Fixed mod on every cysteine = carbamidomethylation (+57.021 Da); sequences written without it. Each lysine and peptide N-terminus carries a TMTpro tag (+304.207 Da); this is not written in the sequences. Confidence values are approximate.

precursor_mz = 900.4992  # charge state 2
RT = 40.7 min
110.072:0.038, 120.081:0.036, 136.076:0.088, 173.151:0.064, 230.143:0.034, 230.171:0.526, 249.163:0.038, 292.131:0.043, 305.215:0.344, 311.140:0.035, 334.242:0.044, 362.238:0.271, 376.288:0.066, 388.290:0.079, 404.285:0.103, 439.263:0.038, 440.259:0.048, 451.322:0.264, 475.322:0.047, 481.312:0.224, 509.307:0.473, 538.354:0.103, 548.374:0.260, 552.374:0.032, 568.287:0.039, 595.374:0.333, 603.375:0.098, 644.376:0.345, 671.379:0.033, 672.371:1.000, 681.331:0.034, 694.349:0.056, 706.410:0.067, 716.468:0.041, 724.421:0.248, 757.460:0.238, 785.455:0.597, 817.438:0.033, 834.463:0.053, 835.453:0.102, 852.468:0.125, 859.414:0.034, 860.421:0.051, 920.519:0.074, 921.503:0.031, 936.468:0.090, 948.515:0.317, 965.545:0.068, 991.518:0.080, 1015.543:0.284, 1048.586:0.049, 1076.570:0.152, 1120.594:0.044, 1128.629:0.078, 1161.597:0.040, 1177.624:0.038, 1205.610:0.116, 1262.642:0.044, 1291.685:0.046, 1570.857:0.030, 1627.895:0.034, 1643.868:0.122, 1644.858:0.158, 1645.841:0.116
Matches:
1) GFYIYQEGSK (very high)
Modifications: only the fixed ones | Molecular formula: C72[13C]14H128N14[15N]4O23 | Monoisotopic mass: 1798.9751 Da | Matched intensity: 71% | Protein match: Trifunctional enzyme subunit alpha, mitochondrial (Hadha, Q8BMS1) | Protein positions: 635-644 | Measured neutral mass: 1798.984 Da
Ion assignments: 672.371: b3, 785.455: b4, 509.307: b2, 644.376: a3, 305.215: tag ion, 595.374: y3, 948.515: b5, 1015.543: y6, 362.238: b1, 451.322: y1, 724.421: y4, 757.460: a4, 481.312: a2, 1076.570: b6, 852.468: y5, 1205.610: b7, 538.354: y2, 835.453: y5-17, 136.076: imm Y, 1128.629: y7, 920.519: a5, 706.410: y4-18, 834.463: y5-18, 1048.586: a6, 1291.685: y8, 334.242: a1, 1262.642: b8, 292.131: int(YQ), 1177.624: a7, 120.081: imm F, 311.140: int(FY)

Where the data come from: Organism(s): Mus musculus. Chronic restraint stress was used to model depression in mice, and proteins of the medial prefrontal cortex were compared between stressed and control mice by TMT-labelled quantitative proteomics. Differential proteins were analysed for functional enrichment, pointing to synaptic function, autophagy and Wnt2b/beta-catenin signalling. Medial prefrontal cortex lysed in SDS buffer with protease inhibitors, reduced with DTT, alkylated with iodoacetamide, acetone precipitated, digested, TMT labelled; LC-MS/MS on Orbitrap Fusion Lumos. The sample: material: medial prefrontal cortex. Proteins were digested with trypsin. Note that the instrument was Orbitrap Fusion Lumos.